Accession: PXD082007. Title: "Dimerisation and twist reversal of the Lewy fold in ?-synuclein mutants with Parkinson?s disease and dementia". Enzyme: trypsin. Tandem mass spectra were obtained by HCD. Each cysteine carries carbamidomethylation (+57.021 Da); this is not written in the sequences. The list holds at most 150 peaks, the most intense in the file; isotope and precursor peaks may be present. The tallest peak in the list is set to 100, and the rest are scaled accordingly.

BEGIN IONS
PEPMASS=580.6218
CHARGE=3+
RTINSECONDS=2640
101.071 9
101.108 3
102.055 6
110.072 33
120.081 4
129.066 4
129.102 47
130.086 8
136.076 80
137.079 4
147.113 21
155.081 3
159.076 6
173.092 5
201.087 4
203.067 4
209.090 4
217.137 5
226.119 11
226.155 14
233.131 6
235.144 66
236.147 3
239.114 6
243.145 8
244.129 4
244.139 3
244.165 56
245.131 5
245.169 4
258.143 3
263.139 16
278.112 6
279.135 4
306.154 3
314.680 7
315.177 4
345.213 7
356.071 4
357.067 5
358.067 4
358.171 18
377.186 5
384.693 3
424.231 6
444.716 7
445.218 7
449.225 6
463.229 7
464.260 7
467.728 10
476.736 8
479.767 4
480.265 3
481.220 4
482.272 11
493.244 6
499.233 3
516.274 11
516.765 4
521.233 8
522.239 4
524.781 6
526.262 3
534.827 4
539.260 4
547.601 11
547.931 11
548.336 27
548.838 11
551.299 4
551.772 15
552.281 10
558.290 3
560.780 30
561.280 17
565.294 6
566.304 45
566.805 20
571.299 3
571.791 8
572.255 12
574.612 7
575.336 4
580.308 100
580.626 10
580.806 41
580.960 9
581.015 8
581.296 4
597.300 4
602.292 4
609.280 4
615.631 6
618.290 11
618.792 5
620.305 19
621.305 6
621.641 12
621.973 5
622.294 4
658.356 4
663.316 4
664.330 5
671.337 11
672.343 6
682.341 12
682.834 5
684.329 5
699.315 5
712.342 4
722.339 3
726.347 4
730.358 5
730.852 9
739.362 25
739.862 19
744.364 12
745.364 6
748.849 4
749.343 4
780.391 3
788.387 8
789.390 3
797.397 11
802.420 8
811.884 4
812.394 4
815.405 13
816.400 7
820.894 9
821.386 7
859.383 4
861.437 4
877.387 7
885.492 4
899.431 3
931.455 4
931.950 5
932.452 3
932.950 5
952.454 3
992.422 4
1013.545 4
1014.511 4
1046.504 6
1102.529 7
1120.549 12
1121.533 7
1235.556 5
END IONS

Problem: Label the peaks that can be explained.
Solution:
101.108 → imm K
110.072 → imm H
120.081 → imm F
129.102 → y1-H2O
130.086 → y1-NH3
136.076 → imm Y
137.079 → imm Y iso1
147.113 → y1
226.155 → y2-H2O
235.144 → a2
236.147 → a2 iso1
239.114 → int. HT
243.145 → int. NK
244.129 → int. KD
244.139 → b4-H2O^2
244.165 → y2
245.131 → b2-H2O
245.169 → y2 iso1
263.139 → b2
278.112 → int. YN
306.154 → int. PAH
345.213 → y3
358.171 → int. NKD
377.186 → b3
463.229 → b8^2
464.260 → y4-H2O
467.728 → y8-H2O^2
476.736 → y8^2
482.272 → y4
493.244 → y13^3
521.233 → int. YNKD
522.239 → int. YNKD iso1
547.601 → y14^3
547.931 → y14^3 iso1
551.772 → y10-H2O^2
560.780 → y10^2
561.280 → y10^2 iso1
574.612 → prec-H2O^3
597.300 → y5
602.292 → b5-H2O
618.290 → y11^2
618.792 → y11^2 iso1
620.305 → b5
621.305 → b5 iso1
682.341 → y12^2
730.358 → y13-H2O^2
730.852 → y13-NH3^2
739.362 → y13^2
739.862 → y13^2 iso1
744.364 → y6
745.364 → y6 iso1
748.849 → b13^2
788.387 → b7
789.390 → b7 iso1
797.397 → y7-H2O
811.884 → y14-H2O^2
815.405 → y7
820.894 → y14^2
952.454 → y8
1120.549 → y10

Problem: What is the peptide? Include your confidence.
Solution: VYNKDPAHAFN[Deamidated]HTPK (confident)